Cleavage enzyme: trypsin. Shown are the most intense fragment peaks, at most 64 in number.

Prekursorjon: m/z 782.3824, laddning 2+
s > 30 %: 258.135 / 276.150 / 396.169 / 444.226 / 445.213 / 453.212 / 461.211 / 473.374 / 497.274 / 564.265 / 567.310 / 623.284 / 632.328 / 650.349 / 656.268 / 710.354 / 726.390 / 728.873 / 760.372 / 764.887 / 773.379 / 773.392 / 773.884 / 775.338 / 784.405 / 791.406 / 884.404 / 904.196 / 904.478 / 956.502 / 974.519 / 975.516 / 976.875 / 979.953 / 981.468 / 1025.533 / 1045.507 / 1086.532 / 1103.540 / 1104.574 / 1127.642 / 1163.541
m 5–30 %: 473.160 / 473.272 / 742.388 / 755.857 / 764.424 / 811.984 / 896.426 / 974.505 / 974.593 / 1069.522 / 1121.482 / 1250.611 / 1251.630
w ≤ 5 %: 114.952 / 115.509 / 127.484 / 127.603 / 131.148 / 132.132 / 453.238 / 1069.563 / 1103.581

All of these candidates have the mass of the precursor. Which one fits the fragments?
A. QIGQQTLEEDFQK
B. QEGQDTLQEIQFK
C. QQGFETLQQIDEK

Answer: C, QQGFETLQQIDEK. Match counts for b and y ions: 0 for A, 0 for B and 7 for C.

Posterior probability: 98%
Ions assigned: 276.150 (y2); 461.211 (b4); 632.328 (y5); 760.372 (y6); 773.379 (prec-18^2+); 773.884 (prec-17^2+); 956.502 (y8-18); 974.519 (y8); 1086.532 (y9-17); 1103.540 (y9); 1250.611 (y10)